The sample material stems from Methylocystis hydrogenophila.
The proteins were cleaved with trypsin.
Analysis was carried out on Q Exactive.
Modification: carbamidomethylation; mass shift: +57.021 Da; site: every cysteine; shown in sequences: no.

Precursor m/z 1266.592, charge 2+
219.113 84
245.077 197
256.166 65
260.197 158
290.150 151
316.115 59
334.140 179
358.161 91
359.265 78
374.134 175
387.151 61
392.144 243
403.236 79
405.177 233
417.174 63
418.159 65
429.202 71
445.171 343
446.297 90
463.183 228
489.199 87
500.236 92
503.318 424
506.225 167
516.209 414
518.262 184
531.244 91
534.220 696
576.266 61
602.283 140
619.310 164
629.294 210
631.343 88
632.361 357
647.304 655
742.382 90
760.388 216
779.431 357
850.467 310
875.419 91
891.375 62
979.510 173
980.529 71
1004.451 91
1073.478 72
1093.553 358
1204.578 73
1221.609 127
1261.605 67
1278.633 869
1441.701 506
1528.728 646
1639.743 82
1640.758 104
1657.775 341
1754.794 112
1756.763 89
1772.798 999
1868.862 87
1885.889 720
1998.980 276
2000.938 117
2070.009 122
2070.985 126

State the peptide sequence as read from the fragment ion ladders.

For the precursor at m/z 1266.592 in charge state 2+, the neutral mass is 2531.169 Da.

The y series goes from the C-terminus, and its starting value is water plus a proton (19.018):
y2 260.197: +241.179 = a gap that fits K + L/I (order open)
y3 359.265: +99.068 = V
y4 446.297: +87.032 = S
y5 503.318: +57.021 = G
y6 632.361: +129.043 = E
y7 779.431: +147.070 = F
y8 850.467: +71.036 = A
y9 979.510: +129.043 = E
y10 1093.553: +114.043 = N
y11 1221.609: +128.056 = Q
y12 1278.633: +57.024 = G
y13 1441.701: +163.068 = Y
y14 1528.728: +87.027 = S
y15 1657.775: +129.047 = E
y16 1772.798: +115.023 = D
y17 1885.889: +113.091 = L/I
y18 1998.980: +113.091 = L/I
y19 2070.009: +71.029 = A
Beyond the last y ion, up to the whole peptide (MH+): 462.17 = a gap of unknown composition

We read the b series from the N-terminus, starting from a proton (1.007):
b2 245.077: +244.070 = a gap that fits D + E, or M(+15.99) + P (order open)
b3 392.144: +147.067 = F
b4 463.183: +71.039 = A
b5 534.220: +71.037 = A
b6 647.304: +113.084 = L/I
b7 760.388: +113.084 = L/I
b8 875.419: +115.031 = D
b9 1004.451: +129.032 = E

From these steps alone: [244.070]FAALLDESYGQNEAFEGSV[241.179]. Any L could be I.

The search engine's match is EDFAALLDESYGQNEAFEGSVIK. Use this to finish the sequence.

Gap 244.070 -> ED (244.070)
Gap 241.179 -> IK (241.179)
Peptide mass: 2531.170 Da (calculated).

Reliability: almost certain, 99%
Ion assignments: 260.197 -> y2+, 359.265 -> y3+, 446.297 -> y4+, 503.318 -> y5+, 632.361 -> y6+, 779.431 -> y7+, 850.467 -> y8+, 979.510 -> y9+, 1093.553 -> y10+, 1221.609 -> y11+, 1278.633 -> y12+, 1441.701 -> y13+, 1528.728 -> y14+, 1657.775 -> y15+, 1772.798 -> y16+, 1885.889 -> y17+, 1998.980 -> y18+, 2070.009 -> y19+, 245.077 -> b2+, 392.144 -> b3+, 463.183 -> b4+, 534.220 -> b5+, 647.304 -> b6+, 760.388 -> b7+, 875.419 -> b8+, 1004.451 -> b9+, 1204.578 -> y11-NH3+, 1261.605 -> y12-NH3+, 1640.758 -> y15-NH3+, 1754.794 -> y16-H2O+, 1868.862 -> y17-NH3+, 374.134 -> b3-H2O+, 445.171 -> b4-H2O+, 516.209 -> b5-H2O+, 629.294 -> b6-H2O+, 742.382 -> b7-H2O+, 1073.478 -> b10-H2O+, 506.225 -> a5+, 619.310 -> a6+, 219.113 -> internal-FA, 256.166 -> internal-AAL, 290.150 -> internal-FAA, 334.140 -> internal-DFA, 358.161 -> internal-LDE, 403.236 -> internal-FAAL, 405.177 -> internal-DFAA